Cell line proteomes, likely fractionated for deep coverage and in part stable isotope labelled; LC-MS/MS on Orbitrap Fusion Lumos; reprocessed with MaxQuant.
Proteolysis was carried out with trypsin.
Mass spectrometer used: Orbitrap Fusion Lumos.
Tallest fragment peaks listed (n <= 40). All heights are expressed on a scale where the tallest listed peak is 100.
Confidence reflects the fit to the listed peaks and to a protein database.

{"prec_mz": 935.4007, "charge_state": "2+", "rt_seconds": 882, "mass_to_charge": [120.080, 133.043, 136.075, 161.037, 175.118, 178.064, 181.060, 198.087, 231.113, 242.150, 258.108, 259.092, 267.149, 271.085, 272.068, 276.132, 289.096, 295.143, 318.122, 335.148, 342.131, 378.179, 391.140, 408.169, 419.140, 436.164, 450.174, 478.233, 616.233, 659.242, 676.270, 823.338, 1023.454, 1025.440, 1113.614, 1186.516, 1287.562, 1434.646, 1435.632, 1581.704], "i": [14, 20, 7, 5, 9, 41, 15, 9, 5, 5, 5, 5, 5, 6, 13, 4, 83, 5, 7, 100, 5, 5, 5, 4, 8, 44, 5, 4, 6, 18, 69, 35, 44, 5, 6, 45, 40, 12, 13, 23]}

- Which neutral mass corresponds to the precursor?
  1868.787 Da, which is the difference m/z − 1.00728 multiplied by 2.

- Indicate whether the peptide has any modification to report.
  Yes, it carries carbamidomethylation on C1 and carbamidomethylation on C13.

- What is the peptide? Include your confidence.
  C[Carbamidomethyl]QFFTYSLFPEDC[Carbamidomethyl]R
Estimated confidence: 99%

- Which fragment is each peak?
  175.118 y1, 335.148 y2, 450.174 y3, 676.270 y5, 823.338 y6, 1023.454 y8, 1186.516 y9, 1287.562 y10, 1581.704 y12, 289.096 b2, 436.164 b3, 318.122 y2-NH3, 659.242 y5-NH3, 271.085 b2-H2O, 272.068 b2-NH3, 419.140 b3-NH3, 133.043 a1, 408.169 a3, 267.149 internal-FF-CO, 276.132 internal-QF, 295.143 internal-FF, 342.131 internal-PED, 120.080 imm(F), 136.075 imm(Y)

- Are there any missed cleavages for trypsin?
  Zero missed sites.